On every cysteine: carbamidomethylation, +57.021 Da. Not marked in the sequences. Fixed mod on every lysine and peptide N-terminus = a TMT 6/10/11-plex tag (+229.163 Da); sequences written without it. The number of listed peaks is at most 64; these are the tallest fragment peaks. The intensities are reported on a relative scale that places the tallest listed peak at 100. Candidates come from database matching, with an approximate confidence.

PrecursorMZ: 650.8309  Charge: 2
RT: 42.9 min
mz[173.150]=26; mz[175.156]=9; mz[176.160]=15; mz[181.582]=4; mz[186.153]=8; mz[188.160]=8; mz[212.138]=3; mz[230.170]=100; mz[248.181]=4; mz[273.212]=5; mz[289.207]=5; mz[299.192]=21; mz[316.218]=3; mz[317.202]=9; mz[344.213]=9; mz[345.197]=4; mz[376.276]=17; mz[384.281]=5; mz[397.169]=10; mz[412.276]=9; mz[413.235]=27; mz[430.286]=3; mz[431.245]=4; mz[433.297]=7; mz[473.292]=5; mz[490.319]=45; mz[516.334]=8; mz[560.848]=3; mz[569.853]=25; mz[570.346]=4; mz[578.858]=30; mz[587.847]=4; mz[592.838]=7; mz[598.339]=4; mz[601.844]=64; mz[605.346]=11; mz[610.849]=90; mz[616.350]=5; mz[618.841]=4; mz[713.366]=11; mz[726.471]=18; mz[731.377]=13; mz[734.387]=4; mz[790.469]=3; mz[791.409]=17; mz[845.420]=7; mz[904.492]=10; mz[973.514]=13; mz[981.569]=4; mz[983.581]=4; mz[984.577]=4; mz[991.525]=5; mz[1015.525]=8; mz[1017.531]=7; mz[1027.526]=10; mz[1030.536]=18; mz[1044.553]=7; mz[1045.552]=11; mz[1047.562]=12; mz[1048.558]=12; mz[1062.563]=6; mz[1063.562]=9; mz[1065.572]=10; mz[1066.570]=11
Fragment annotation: intact tag 230.170; prec-H3PO4++ 601.844; y2 490.319; y1 376.276; y5 791.409; b5-H3PO4 713.366; y3 605.346; b1 397.169; y6 904.492; b2-H3PO4 412.276; y2-NH3 473.292; b4-H3PO4 598.339; y4 734.387
Top hit: S(ph)LGEDNK [99%]
Modified residues: phosphorylation on S1; Chemical formula: C46[13C]8H92N11[15N]2O21P; Explained intensity: 36%; Bonds covered: 6 of 6; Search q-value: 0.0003; Stretches of unproven order: none

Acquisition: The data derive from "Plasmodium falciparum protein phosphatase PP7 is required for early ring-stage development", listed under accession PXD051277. The sample derives from Plasmodium falciparum 3D7. The study examines the role of the calcium-dependent phosphatase PP7 in asexual blood-stage Plasmodium falciparum using a rapamycin-inducible DiCre gene disruption line. Schizonts from vehicle (DMSO) and rapamycin-treated PP7-HA:loxP parasites (five replicates each) were pooled into one TMT10plex set for phosphoproteomics, so each run mixes both conditions. Conditions of this sample: strain: 3D7 DiCre PP7-HA:loxP; material: schizonts (saponin-lysed parasite pellet); medium: RPMI 1640 with Albumax II in human erythrocytes; extract: SMOAC phosphopeptide enrichment, basic reversed-phase fractionation; tmt channels: vehicle (DMSO) vs rapamycin-induced PP7 disruption, 5 each; fraction: fraction 4. Cleavage enzyme: trypsin. Note that the data were acquired on Orbitrap Eclipse with HCD fragmentation.